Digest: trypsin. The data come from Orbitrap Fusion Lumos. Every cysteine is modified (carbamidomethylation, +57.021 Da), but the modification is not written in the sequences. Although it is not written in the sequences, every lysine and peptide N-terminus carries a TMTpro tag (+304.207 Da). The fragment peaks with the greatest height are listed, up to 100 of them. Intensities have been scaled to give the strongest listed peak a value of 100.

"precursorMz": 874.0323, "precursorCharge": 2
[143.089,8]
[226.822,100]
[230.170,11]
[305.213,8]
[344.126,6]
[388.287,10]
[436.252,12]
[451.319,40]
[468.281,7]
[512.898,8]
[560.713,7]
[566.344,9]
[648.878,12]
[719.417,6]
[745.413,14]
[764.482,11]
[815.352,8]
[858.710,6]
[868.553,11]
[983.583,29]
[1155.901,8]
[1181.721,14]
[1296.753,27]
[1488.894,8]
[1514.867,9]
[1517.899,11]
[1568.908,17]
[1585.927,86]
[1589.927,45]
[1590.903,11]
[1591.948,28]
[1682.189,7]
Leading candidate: MKDVVDK, 0.95
Modifications: only the fixed ones; Monoisotopic mass: 1746.0531 Da; Precursor error: -1.8 ppm; Share of listed intensity explained: 29%; Bonds covered: 5 of 6; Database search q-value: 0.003; Neutral mass: 1746.050 Da
Peak identities:
- 305.21: cleaved tag
- 436.25: b1
- 451.32: y1
- 566.34: y2
- 648.88: b6²⁺
- 764.48: y4
- 868.55: b2
- 983.58: b3
- 1181.72: b5
- 1296.75: b6